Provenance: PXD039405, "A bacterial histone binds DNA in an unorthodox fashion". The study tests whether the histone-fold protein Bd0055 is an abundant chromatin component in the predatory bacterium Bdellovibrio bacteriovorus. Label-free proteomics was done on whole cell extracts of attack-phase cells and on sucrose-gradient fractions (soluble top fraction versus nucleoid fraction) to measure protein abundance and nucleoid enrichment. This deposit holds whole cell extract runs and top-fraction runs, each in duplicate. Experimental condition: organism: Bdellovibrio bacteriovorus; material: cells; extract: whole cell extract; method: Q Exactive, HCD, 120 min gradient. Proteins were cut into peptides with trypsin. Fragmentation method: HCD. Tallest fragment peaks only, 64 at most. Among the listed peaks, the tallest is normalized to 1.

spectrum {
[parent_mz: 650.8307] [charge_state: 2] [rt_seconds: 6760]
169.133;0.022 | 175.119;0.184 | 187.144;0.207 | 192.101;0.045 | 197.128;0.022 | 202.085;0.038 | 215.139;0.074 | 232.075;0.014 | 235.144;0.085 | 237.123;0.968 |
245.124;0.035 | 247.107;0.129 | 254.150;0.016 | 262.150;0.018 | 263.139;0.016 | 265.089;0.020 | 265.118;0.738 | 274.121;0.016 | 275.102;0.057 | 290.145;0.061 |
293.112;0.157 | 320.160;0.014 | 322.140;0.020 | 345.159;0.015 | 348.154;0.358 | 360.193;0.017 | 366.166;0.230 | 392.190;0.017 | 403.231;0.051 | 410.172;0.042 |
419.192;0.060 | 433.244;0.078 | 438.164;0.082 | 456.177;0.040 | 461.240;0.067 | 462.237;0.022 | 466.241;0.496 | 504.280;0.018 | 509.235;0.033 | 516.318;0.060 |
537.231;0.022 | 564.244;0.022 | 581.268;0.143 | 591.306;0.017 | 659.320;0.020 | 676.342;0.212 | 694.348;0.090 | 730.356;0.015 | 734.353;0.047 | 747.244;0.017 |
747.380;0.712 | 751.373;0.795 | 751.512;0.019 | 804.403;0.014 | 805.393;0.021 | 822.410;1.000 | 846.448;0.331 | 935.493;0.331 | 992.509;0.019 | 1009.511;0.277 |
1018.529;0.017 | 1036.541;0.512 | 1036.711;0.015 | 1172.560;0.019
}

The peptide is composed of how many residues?
Peptide length = 12 residues.

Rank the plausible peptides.
TYTIAGLDGFSR
Confidence: 0.99

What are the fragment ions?
175.12 = y1, 262.15 = y2, 466.24 = y4, 581.27 = y5, 694.35 = y6, 751.37 = y7, 822.41 = y8, 935.49 = y9, 1036.54 = y10, 265.12 = b2, 366.17 = b3, 245.12 = y2-NH3, 392.19 = y3-NH3, 564.24 = y5-NH3, 676.34 = y6-H2O, 734.35 = y7-NH3, 804.40 = y8-H2O, 1018.53 = y10-H2O, 591.31 = y11-H2O(2+), 247.11 = b2-H2O, 348.15 = b3-H2O, 461.24 = b4-H2O, 237.12 = a2, 187.14 = int TI-CO, 197.13 = int TI-H2O, 215.14 = int TI
Probably mixed in: EYYVAC(cam)LIDR, 2+, precursor 651.32. Ions: 290.15 = y2, 293.11 = b2, 403.23 = y3, 456.18 = b3, 747.38 = y6, 846.45 = y7, 1009.51 = y8